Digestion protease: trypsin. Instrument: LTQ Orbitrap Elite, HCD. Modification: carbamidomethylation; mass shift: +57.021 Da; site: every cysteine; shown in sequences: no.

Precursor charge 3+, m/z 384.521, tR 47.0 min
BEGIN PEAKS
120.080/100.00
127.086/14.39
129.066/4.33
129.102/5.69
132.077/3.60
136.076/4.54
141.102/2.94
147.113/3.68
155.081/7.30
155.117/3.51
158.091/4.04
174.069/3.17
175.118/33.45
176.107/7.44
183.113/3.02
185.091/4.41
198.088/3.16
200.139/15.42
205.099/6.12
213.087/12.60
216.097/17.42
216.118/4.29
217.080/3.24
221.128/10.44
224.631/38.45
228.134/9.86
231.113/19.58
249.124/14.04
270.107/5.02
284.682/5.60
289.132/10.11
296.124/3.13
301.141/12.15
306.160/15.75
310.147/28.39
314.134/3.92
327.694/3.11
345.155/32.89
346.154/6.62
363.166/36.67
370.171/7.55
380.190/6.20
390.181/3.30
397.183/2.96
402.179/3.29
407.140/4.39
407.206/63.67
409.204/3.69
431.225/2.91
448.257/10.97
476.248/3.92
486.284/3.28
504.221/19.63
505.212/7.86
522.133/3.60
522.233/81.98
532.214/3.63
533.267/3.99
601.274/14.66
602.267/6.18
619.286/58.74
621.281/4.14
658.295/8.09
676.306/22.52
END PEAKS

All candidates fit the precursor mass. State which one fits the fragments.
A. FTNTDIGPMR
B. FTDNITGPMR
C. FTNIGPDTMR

C

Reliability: 99%
What each peak is: imm. F = 120.080, int GP-CO = 127.086, int GP = 155.081, y1-NH3 = 158.091, y1 = 175.118, int PD-CO = 185.091, int TN-H2O = 198.088, int NI-CO = 200.139, int PD = 213.087, int TN = 216.097, int DT = 217.080, a2 = 221.128, int NI = 228.134, b2-H2O = 231.113, b2 = 249.124, int GPD = 270.107, y2-NH3 = 289.132, int PDT-H2O = 296.124, y5-H2O²⁺ = 301.141, y2 = 306.160, y5²⁺ = 310.147, int PDT = 314.134, b3-H2O = 345.155, b3 = 363.166, y3-NH3 = 390.181, y3 = 407.206, a4 = 448.257, b4 = 476.248, y4-H2O = 504.221, y4 = 522.233, b5 = 533.267, y5-H2O = 601.274, y5 = 619.286, y6-H2O = 658.295, y6 = 676.306